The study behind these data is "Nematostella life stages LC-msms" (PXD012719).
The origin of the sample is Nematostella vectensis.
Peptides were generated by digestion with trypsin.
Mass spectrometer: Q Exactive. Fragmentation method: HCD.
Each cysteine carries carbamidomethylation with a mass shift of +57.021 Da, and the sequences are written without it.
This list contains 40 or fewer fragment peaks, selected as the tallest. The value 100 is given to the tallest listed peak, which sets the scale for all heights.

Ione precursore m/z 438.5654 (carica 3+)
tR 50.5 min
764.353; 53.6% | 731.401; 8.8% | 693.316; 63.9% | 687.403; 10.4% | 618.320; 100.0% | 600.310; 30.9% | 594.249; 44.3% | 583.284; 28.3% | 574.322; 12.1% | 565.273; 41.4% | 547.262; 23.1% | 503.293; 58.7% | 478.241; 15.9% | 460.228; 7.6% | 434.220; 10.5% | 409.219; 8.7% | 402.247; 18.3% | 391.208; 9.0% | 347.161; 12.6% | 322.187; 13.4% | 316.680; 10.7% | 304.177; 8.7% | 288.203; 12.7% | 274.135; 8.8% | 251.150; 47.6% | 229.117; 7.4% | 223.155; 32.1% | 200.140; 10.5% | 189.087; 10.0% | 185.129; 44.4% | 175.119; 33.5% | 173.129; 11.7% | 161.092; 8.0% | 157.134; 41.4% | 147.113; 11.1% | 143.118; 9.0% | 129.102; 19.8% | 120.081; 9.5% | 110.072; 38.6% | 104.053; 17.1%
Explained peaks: y1 = 175.119, y2 = 288.203, y3 = 402.247, y4 = 503.293, y5 = 618.320, y6 = 731.401, b2 = 251.150, b3 = 322.187, b4 = 409.219, b6 = 583.284, y5-H2O = 600.310, b3-H2O = 304.177, b4-H2O = 391.208, b5-H2O = 478.241, b6-H2O = 565.273, a2 = 223.155, internal IA-CO = 157.134, internal IA = 185.129, internal LD = 229.117, immonium H = 110.072
Top hit: HIASSSLDTNIR (99%)
Error: +0.6 ppm
Explained intensity: 62%
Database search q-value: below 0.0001
Species: Nematostella vectensis
Neutral mass: 1312.674 Da